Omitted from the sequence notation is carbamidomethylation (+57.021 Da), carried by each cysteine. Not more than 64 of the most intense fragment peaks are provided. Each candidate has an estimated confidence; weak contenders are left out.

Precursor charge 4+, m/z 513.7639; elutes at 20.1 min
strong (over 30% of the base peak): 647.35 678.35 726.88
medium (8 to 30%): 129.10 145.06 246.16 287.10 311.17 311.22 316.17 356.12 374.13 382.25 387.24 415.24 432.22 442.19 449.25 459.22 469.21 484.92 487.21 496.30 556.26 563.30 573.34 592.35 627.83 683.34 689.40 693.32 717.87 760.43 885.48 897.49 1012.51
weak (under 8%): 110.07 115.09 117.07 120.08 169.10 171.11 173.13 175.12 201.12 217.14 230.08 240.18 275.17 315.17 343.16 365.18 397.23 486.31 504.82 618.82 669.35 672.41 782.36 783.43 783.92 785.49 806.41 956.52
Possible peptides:
- SGGGDILPTELDHISKGEAR (very high, 99%)
Mods: none
Chemical formula: C86H142N26O32
Share of listed intensity explained: 65%
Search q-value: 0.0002
Protein's organism: Vibrio cholerae
Observed mass: 2051.026 Da
Identified fragments:
y1 +R: 175.12
y2 +A: 246.16
y4 +GE: 432.22
y6 +SK: 647.35
y7 +I: 760.43
y8 +H: 897.49
y8^2: 449.25
y9 +D: 1012.51
y10^2 +L: 563.30
y11^2 +E: 627.83
y12^2 +T: 678.35
y13^2 +P: 726.88
y13^3: 484.92
b2 +SG: 145.06
b5 +GGD: 374.13
b6 +I: 487.21
y11-18^2: 618.82
y12-18^2: 669.35
y13-18^2: 717.87
b5-18: 356.12
b6-18: 469.21
a2: 117.07
a6: 459.22
int IS-28: 173.13
int IS: 201.12
int GGD: 230.08
int GGGD: 287.10
int KGE: 315.17
int GGDI: 343.16
int PTELD: 556.26
int PTELDH: 693.32
imm. H: 110.07

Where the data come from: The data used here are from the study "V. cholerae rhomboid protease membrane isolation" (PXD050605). The sample was prepared from Vibrio cholerae O1 biovar El Tor str. N16961. Membrane fractions of Vibrio cholerae wild type, a glpG deletion mutant and an rssP insertion mutant were compared by label-free proteomics. The aim was to find proteins that need the rhomboid proteases GlpG or RssP for membrane localization. Conditions of this sample: strain: N16961; material: membrane fraction; fraction: gel band 10. The sample was digested using trypsin. The instrument was Orbitrap Fusion Lumos.